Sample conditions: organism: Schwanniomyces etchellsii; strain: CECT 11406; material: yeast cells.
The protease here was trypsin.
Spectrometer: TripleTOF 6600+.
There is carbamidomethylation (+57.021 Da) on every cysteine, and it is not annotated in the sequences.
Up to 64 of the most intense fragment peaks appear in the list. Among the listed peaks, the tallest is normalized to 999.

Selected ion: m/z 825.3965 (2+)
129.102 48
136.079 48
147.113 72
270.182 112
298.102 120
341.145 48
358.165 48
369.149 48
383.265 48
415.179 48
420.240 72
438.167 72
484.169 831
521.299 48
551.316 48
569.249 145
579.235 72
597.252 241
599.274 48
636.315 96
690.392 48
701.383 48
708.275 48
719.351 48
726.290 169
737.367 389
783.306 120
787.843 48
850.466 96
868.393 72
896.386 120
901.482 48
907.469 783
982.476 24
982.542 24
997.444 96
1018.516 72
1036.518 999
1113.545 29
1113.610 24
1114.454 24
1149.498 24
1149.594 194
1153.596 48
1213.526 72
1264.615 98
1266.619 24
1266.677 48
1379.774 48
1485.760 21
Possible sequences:
1) QGEADIEGLTDTTTAK	99%
Formula: C67H112N18O30
Monoisotopic mass: 1648.7792 Da
Matched intensity: 78%
Cleavages seen: 10 of 15
Neutral mass: 1648.778 Da
Order not shown by the fragments: Q1-A4, T13-A15
Interpreted peaks:
147.11: y1
420.24: y4
521.30: y5
636.32: y6
737.37: y7
850.47: y8
907.47: y9
1036.52: y10
1149.59: y11
1264.62: y12
129.10: y1-H2O
719.35: y7-H2O
1018.52: y10-H2O
298.10: b3-NH3
484.17: b5-NH3
597.25: b6-NH3
726.29: b7-NH3
783.31: b8-NH3
896.39: b9-NH3
997.44: b10-NH3
1213.53: b12-NH3
415.18: int. DIEG